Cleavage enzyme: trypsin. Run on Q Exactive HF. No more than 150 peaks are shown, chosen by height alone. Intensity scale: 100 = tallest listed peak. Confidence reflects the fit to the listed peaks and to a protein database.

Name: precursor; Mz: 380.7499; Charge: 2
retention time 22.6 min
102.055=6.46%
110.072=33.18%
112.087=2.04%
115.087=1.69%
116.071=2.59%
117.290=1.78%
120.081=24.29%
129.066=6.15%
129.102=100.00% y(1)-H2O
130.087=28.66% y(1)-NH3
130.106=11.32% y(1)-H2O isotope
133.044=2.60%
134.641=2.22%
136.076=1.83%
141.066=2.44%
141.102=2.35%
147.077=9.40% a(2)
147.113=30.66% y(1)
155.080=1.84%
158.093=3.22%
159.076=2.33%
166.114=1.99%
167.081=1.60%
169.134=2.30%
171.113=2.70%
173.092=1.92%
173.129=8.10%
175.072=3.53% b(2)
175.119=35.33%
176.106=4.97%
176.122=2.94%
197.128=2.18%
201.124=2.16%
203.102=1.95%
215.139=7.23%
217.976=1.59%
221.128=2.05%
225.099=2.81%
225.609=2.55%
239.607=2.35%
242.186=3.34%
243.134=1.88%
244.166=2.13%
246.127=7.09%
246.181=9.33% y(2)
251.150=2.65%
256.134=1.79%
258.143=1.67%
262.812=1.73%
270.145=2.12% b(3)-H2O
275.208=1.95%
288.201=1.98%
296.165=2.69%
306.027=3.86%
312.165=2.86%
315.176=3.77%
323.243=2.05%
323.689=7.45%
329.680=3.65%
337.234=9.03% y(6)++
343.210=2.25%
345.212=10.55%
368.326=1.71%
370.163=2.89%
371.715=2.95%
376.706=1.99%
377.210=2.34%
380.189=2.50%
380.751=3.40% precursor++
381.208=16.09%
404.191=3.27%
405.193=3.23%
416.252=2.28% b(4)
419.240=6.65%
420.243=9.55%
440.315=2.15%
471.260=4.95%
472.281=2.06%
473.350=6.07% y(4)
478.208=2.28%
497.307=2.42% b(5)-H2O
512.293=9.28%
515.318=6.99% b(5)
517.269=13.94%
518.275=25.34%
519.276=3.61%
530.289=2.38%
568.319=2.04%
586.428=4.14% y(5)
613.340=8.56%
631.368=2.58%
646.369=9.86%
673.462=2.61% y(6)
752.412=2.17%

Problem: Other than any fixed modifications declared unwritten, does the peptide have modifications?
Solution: No reportable modification.

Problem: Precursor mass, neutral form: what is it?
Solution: Using (m/z − 1.00728) × 2, the mass is 759.485 Da.

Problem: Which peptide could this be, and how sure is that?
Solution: SSLKVVK
Estimated confidence: 99%

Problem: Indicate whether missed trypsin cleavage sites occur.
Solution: missed=1; after K4.

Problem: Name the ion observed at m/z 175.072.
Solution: The ion observed at m/z 175.072 is b(2). It represents the first 2 residues (SS), charge 1+.